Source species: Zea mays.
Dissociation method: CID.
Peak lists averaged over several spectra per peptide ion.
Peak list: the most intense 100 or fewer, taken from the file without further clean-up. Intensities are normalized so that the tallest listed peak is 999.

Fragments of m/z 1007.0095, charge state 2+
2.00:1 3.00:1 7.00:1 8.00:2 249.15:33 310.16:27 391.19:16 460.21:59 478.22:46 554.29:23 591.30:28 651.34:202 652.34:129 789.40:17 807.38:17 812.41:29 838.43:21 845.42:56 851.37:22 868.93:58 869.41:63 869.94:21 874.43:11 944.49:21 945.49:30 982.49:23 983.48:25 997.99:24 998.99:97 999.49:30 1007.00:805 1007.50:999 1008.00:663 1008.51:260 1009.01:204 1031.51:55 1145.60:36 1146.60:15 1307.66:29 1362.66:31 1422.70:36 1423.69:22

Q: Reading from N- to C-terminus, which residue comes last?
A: Lysine (K).

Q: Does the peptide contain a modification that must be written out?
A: Yes, report deamidation on N6.

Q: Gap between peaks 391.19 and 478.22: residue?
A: Measured gap 87.03 versus residue mass 87.03: a match to serine (S).

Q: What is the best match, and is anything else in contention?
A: YLNSIN(deam)YLSVGHPPFYK - firm, 99%

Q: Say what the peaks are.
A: prec 2+ 13C at 1007.50, prec 2+ at 1007.00, prec 2+ 13C2 at 1008.00, prec 2+ 13C3 at 1008.51, y_5 at 651.34, y_5 13C at 652.34, b_7 at 869.41, b_4-H2O at 460.21, y_15 2+ at 868.93, y_7 at 845.42, y_9 at 1031.51, b_4 at 478.22, y_12 at 1422.70, a_2 at 249.15, b_12 at 1362.66, y_11 at 1307.66, b_5 at 591.30, y_2 at 310.16, b_8 13C at 983.48, prec-H2O 2+ at 997.99, y_4 at 554.29, b_8 at 982.49, y_12 13C at 1423.69, b_7-H2O at 851.37, y_8 at 944.49, b_3 at 391.19

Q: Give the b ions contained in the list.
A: b3, b4, b5, b7, b8 and b12.

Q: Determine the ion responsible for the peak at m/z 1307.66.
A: The signal at m/z 1307.66 is annotated y_11: the last 11 residues (YLSVGHPPFYK), charge 1+.

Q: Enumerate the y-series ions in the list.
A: y2, y4, y5, y7, y8, y9, y11, y12 and y15.